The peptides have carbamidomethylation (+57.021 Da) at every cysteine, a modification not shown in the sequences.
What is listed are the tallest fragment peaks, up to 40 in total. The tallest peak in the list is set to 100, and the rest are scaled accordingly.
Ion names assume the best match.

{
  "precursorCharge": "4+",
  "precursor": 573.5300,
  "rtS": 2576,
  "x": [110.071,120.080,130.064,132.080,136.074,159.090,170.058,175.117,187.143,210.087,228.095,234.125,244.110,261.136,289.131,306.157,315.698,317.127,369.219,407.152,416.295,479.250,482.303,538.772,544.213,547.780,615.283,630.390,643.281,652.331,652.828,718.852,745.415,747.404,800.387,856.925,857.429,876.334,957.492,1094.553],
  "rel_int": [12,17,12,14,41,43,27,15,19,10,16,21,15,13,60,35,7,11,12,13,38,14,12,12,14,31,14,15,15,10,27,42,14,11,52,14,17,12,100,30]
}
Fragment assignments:
y8 957.492
y13^2+ 800.387
immonium W 159.090
y12^2+ 718.852
immonium Y 136.074
y3 416.295
a2 306.157
y9^2+ 547.780
y9 1094.553
y11-NH3^2+ 652.828
immonium F 120.080
y14^2+ M+1 857.429
y1 175.117
y5 630.390
y8^2+ 479.250
y14^2+ 856.925
y6 745.415
YDQ internal 407.152
y9-H2O^2+ 538.772
immonium H 110.071
y11-H2O^2+ 652.331
y5^2+ 315.698
Suggested sequence: WFGSTLYDQVHPDDVDKLR - very high, 99%
Modified residues: none
Calculated mass: 2290.1018 Da
Precursor error: -4.8 ppm
Backbone bonds with an ion: 9 of 18
Species: Homo sapiens
Precursor neutral mass: 2290.091 Da
Order taken from the database: W1-T5, D8-V10, P12-D13, V15-D16, K17-L18

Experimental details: The origin of the sample is Homo sapiens. Tandem mass spectra were obtained by HCD.